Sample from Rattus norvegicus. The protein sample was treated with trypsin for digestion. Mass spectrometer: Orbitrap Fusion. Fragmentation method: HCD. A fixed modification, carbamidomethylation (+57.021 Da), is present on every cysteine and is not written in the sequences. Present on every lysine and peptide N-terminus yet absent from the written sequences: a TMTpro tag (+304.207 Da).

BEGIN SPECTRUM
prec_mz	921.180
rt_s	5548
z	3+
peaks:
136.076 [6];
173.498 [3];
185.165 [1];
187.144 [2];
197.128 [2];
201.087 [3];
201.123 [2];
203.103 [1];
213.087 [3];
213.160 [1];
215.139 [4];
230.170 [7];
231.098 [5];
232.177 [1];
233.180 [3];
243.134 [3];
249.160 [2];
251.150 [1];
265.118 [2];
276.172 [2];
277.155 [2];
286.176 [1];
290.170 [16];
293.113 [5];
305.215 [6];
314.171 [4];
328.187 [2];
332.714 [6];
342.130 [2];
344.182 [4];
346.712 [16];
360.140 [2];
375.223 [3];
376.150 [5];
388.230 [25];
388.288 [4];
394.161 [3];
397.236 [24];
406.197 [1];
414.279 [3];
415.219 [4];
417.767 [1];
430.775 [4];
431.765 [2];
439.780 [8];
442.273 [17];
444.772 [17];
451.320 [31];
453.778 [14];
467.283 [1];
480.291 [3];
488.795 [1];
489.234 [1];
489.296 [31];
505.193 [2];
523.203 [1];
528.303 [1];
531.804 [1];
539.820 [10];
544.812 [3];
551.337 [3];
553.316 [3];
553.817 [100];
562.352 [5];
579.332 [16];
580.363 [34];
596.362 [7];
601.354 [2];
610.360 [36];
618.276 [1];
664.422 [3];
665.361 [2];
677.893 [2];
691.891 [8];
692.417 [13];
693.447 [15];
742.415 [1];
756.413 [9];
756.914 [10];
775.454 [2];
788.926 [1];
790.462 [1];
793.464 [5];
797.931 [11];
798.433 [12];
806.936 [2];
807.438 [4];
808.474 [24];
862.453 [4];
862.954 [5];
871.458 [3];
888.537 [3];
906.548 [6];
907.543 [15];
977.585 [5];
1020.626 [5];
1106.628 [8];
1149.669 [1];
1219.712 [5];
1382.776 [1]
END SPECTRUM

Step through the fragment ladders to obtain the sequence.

The precursor at m/z 921.180, charge 3+, has a neutral mass of 2760.518 Da.

y series, read from the C-terminus, starting from water plus a proton (19.018):
y1 451.320: +432.302 = K(+304.21)
y2 580.363: +129.043 = E
y3 693.447: +113.084 = L/I
y4 808.474: +115.027 = D
y5 907.543: +99.069 = V
y6 1020.626: +113.083 = L/I
y7 1149.669: +129.043 = E
Going from the last y ion to the whole peptide (MH+): 1611.86 = residues not identified by this step

From a start of one proton (1.007), the b ions read from the N-terminal end:
b1 442.273: +441.266 = H with the terminal +304.21
b2 579.332: +137.059 = H
b3 692.417: +113.085 = L/I
b4 793.464: +101.047 = T
b5 906.548: +113.084 = L/I
b6 977.585: +71.037 = A
b7 1106.628: +129.043 = E
b8 1219.712: +113.084 = L/I
b9 1382.776: +163.064 = Y

Joining the ladders at b 1382.776 and y 1149.669: 230.09 = possibly E + T (order not shown)

Combined: HHLTLAELY[230.09 Da]ELVDLEK. These steps give only the mass of each gap. Mass does not tell L from I, so L stands for either.

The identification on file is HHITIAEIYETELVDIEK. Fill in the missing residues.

Gap 230.09 -> ET (230.090)
The whole peptide comes to 2760.519 Da, against 2760.518 measured.

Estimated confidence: near certain
Ion assignments:
136.08: imm Y
185.17: internal LV-CO
187.14: internal IT-CO
197.13: internal IT-H2O
201.09: internal AE
203.10: internal ET-CO
213.09: internal ET-H2O
213.16: internal LV
215.14: internal IT
231.10: internal ET
243.13: internal EI
249.16: internal IY-CO
251.15: internal HI
265.12: internal YE-CO
277.16: internal IY
286.18: internal TIA
290.17: b2++
293.11: internal YE
305.22: whole tag
314.17: internal IAE
328.19: internal LVD
342.13: internal ETE-H2O
344.18: internal TEL
346.71: b3++
360.14: internal ETE
376.15: internal YET-H2O
388.23: b4-H2O++
394.16: internal YET
397.24: b4++
406.20: internal EIY
414.28: a1
415.22: internal TIAE
442.27: b1
444.77: b5-H2O++
451.32: y1
453.78: b5++
480.29: b6-H2O++
489.30: b6++
523.20: internal YETE
544.81: b7-H2O++
551.34: a2
553.82: b7++
562.35: y2-H2O
579.33: b2
580.36: y2
601.35: b8-H2O++
610.36: b8++
664.42: a3
691.89: b9++
692.42: b3
693.45: y3
756.41: b10++
756.91: b10++ isotope
775.45: b4-H2O
790.46: y4-H2O
793.46: b4
797.93: b11-H2O++
798.43: b11-H2O++ isotope
806.94: b11++
807.44: b11++ isotope
808.47: y4
862.45: b12-H2O++
862.95: b12-H2O++ isotope
871.46: b12++
888.54: b5-H2O
906.55: b5
907.54: y5
977.59: b6
1020.63: y6
1106.63: b7
1149.67: y7
1219.71: b8
1382.78: b9